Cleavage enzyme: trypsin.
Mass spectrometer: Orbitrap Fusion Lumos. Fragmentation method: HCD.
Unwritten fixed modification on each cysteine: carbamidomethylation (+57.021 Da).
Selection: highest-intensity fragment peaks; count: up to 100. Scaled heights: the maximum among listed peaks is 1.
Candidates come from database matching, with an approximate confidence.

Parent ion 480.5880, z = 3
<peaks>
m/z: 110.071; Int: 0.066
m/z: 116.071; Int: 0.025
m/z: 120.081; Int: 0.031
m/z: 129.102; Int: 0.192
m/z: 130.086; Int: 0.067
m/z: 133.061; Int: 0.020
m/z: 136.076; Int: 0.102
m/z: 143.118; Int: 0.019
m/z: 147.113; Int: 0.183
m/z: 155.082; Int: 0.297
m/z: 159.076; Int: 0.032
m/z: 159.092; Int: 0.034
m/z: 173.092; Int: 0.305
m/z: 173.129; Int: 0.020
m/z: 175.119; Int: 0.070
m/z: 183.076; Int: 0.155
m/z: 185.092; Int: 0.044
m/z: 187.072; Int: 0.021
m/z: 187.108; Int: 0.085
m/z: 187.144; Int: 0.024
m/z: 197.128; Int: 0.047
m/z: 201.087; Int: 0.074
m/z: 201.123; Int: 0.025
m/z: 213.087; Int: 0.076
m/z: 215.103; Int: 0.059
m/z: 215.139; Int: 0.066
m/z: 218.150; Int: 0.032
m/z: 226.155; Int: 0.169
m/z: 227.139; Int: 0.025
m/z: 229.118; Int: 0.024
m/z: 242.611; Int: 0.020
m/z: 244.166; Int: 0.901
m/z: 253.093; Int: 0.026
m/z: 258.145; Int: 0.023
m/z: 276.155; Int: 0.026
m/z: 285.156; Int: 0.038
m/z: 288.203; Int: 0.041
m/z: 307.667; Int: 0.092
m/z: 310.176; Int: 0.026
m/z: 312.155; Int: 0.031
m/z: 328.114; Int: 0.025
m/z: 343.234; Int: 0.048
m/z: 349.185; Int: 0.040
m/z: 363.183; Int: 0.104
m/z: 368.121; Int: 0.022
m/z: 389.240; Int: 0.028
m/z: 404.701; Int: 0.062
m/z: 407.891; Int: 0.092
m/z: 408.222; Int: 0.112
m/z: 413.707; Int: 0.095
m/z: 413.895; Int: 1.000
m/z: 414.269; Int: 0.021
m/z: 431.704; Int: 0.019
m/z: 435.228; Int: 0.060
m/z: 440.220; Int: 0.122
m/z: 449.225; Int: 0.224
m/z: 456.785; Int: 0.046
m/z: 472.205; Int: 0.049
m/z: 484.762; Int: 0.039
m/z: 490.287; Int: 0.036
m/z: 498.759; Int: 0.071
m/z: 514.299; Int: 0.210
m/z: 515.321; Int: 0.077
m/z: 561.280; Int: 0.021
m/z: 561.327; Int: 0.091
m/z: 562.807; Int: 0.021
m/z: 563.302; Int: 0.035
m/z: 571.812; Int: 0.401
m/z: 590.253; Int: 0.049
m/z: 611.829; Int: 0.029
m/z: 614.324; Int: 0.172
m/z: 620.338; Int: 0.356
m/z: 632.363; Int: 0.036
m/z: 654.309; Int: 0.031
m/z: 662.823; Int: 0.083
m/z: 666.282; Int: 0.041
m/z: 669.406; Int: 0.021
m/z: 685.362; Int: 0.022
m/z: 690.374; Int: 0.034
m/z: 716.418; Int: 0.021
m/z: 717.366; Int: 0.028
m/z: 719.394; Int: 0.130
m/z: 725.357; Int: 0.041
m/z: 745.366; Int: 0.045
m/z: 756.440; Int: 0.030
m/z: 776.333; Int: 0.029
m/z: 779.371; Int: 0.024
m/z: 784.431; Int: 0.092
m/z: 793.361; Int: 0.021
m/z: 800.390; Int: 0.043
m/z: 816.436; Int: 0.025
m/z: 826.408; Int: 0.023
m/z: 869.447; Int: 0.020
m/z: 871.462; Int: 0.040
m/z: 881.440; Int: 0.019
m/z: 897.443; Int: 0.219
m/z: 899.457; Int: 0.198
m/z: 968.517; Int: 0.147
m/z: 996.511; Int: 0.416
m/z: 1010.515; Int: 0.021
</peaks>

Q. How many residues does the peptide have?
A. Number of residues: 13.

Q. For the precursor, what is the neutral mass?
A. M = (m/z − 1.00728) × 3 = 1438.742 Da.

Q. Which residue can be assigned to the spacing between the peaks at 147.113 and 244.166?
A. With a residue mass of 97.053, proline (P) matches the gap of 97.053.

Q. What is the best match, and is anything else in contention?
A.
- EAPDDRLQTAVPK (0.99)

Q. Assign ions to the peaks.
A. 129.102: y_1-H2O; 130.086: y_1-NH3; 147.113: y_1; 173.092: a_2; 183.076: b_2-H2O; 201.087: b_2; 226.155: y_2-H2O; 227.139: y_2-NH3; 244.166: y_2; 328.114: internal PDD; 343.234: y_3; 413.895: y_11^3; 414.269: y_4; 456.785: y_8^2; 514.299: y_9^2; 515.321: y_5; 562.807: y_10-H2O^2; 563.302: y_10-NH3^2; 571.812: y_10^2; 611.829: y_11-NH3^2; 620.338: y_11^2; 666.282: b_6-H2O; 725.357: internal PDDRLQ; 779.371: b_7-H2O